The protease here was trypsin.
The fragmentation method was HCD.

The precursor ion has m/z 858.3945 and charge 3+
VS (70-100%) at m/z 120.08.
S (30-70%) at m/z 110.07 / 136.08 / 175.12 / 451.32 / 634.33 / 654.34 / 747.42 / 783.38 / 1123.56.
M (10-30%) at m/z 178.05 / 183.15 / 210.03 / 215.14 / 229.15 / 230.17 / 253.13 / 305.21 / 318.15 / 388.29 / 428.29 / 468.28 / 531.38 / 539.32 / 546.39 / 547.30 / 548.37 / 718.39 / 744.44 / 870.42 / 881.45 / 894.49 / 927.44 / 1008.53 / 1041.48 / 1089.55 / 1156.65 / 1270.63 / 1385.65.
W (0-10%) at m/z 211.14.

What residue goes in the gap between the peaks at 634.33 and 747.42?
They sit 113.09 apart, and that matches leucine or isoleucine (L/I) (residue mass 113.08).

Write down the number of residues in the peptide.
Peptide length = 19 residues.

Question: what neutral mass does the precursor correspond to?
(m/z − 1.00728) × 3 = 2572.162 Da.

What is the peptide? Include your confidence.
[TMTpro]-YADESGNM[Oxidation]DFDNFISC[Carbamidomethyl]LVR
Reliability: firm, 99%
Alternatives: nothing close

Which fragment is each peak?
* 120.08 = Imm-F
* 136.08 = Imm-Y
* 175.12 = y1
* 305.21 = whole tag
* 468.28 = b1
* 539.32 = b2
* 547.30 = y4
* 634.33 = y5
* 654.34 = b3
* 747.42 = y6
* 783.38 = b4
* 870.42 = b5
* 894.49 = y7
* 927.44 = b6
* 1008.53 = y8
* 1041.48 = b7
* 1123.56 = y9
* 1270.63 = y10
* 1385.65 = y11

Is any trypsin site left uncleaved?
Missed cleavages: none.

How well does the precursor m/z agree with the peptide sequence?
m/z calculated: 858.3918. Resulting error: +3.2 ppm.

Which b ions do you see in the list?
b1, b2, b3, b4, b5, b6 and b7.